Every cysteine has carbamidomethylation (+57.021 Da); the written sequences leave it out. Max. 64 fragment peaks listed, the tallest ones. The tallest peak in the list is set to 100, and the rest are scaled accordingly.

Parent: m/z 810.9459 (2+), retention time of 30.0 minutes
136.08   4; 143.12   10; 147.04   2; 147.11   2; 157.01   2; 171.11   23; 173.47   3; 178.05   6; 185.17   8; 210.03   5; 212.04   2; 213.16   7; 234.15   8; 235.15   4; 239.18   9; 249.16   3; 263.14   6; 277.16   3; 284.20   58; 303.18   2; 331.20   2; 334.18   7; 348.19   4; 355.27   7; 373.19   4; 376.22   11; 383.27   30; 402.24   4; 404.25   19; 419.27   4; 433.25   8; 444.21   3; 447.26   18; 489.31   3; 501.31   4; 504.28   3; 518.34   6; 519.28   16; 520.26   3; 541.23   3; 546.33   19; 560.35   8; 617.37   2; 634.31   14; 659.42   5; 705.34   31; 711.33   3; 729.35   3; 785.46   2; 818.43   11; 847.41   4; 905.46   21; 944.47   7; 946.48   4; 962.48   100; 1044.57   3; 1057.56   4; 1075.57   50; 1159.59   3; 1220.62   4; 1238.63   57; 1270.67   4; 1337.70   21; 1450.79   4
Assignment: AVIVYLGSIADDGLSK - 99%
Molecular formula: C73H121N17O24 | Bonds covered: 13 of 15 | Order not shown by the fragments: A1-V2, G13-L14
Peak assignments: 136.08 imm Y, 143.12 a2, 147.11 y1, 171.11 b2, 185.17 internal VI-CO, 213.16 internal VI, 234.15 y2, 235.15 internal VY-CO, 249.16 internal YL-CO, 263.14 internal VY, 277.16 internal YL, 284.20 b3, 334.18 internal YLG, 355.27 a4, 376.22 internal IVY, 383.27 b4, 404.25 y4, 433.25 internal VYLG, 489.31 internal IVYL, 518.34 a5, 519.28 y5, 546.33 b5, 634.31 y6, 659.42 b6, 705.34 y7, 785.46 b8-H2O, 818.43 y8, 905.46 y9, 944.47 y10-H2O, 962.48 y10, 1057.56 y11-H2O, 1075.57 y11, 1220.62 y12-H2O, 1238.63 y12, 1337.70 y13, 1450.79 y14

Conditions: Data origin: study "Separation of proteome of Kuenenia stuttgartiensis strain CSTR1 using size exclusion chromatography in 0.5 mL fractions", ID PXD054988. The sample originates from Candidatus Kuenenia stuttgartensis. Experimental condition: run type: fraction series; strain: CSTR1; material: cell extract; extract: size exclusion fraction F4 (0.5 mL); fraction: F4. The enzyme used for digestion was trypsin. The instrument was Orbitrap Fusion, and the fragmentation method was HCD.